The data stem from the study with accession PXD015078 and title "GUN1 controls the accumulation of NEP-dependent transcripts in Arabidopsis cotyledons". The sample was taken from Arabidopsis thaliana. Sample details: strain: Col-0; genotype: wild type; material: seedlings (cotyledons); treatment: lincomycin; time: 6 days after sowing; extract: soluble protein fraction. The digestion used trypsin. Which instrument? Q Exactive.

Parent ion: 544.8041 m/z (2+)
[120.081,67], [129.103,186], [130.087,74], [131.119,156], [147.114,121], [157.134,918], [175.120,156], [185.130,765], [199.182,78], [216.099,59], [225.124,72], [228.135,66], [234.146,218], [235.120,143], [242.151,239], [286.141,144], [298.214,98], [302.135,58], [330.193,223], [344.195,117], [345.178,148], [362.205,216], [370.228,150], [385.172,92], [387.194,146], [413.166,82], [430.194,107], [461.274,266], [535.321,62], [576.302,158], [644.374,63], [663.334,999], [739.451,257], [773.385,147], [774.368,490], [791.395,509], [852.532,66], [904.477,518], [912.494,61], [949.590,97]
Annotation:
129.103 y1-H2O
130.087 y1-NH3
147.114 y1
157.134 a2
185.130 b2
216.099 QS internal
228.135 VQ internal
234.146 y2
242.151 LQ internal
298.214 b3
302.135 SDV internal
344.195 y3-H2O
345.178 y3-NH3
362.205 y3
387.194 y7-H2O²⁺
430.194 QSDV internal
461.274 y4
576.302 y5
663.334 y6
773.385 y7-H2O
774.368 y7-NH3
791.395 y7
904.477 y8
Suggested sequence: ALLQSDVQSK (confident)
Modifications: none | Elemental formula: C46H81N13O17 | Calculated mass: 1087.5873 Da | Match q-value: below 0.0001 | Measured neutral mass: 1087.594 Da